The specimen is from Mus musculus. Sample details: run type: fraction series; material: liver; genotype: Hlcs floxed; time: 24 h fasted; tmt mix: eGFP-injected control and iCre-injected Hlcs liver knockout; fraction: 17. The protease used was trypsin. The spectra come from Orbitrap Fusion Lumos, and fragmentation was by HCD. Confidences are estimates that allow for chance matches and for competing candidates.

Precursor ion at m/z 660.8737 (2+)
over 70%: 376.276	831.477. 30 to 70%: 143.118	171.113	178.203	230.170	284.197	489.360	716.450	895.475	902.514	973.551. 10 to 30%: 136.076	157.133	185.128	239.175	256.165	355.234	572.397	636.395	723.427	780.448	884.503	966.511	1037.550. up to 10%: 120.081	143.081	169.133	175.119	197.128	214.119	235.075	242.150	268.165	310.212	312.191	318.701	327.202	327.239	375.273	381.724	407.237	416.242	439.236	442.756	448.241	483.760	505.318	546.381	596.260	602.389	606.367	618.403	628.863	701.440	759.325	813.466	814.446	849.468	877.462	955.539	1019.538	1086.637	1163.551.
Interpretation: ALVAM(ox)NESLK(tmt) (very strong)
PTMs: oxidation on M5 and a TMT 6/10/11-plex tag on K10
Elemental formula: C54[13C]4H102N13[15N]O18S
Mass error: +0.5 ppm
Explained intensity: 41%
Cleavages seen: 5 of 9
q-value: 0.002
Protein: Coiled-coil domain-containing protein 93 (Ccdc93, Q7TQK5)
Taxon: Mus musculus
Order taken from the database: A1-L2, M5-S8
Annotation:
157.133: a2
185.128: b2
230.170: intact tag
284.197: b3
327.239: a4
355.234: b4
376.276: y1
483.760: y6(2+)
489.360: y2
902.514: y6-CH4SO
966.511: y6
973.551: y7-CH4SO
1019.538: y7-H2O
1037.550: y7